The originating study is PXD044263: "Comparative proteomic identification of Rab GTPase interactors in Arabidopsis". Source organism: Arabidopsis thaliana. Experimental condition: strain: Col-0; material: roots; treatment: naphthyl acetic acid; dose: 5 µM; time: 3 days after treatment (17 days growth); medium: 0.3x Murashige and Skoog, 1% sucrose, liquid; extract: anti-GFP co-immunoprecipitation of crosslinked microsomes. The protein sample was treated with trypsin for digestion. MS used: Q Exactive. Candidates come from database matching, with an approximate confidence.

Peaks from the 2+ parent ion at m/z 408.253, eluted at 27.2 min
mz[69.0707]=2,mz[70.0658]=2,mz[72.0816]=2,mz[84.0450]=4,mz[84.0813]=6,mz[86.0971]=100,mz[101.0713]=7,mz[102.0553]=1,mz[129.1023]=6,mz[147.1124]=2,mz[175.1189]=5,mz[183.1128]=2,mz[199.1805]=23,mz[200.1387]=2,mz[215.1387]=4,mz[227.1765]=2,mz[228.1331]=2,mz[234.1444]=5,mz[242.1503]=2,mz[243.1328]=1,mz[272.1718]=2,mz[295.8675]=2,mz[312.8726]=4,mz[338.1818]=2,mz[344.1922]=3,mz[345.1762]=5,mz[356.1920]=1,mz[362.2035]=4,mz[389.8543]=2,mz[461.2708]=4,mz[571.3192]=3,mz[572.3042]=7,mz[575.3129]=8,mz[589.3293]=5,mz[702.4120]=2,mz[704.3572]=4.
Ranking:
1. LIQVQSK (confidence 50%)
2. LLQVQSK (confidence 50%)
Observed mass: 814.491 Da
Interpreted peaks (best match):
72.0816	imm. V
84.0450	imm. Q-NH3
84.0813	imm. K-NH3
86.0971	imm. L/I
101.0713	imm. Q
129.1023	y1-H2O
147.1124	y1
199.1805	a2
200.1387	internal-QV-CO
227.1765	b2
228.1331	internal-QV
234.1444	y2
242.1503	internal-IQ
344.1922	y3-H2O
345.1762	y3-NH3
356.1920	internal-QVQ
362.2035	y3
461.2708	y4
571.3192	y5-H2O
572.3042	y5-NH3
589.3293	y5
702.4120	y6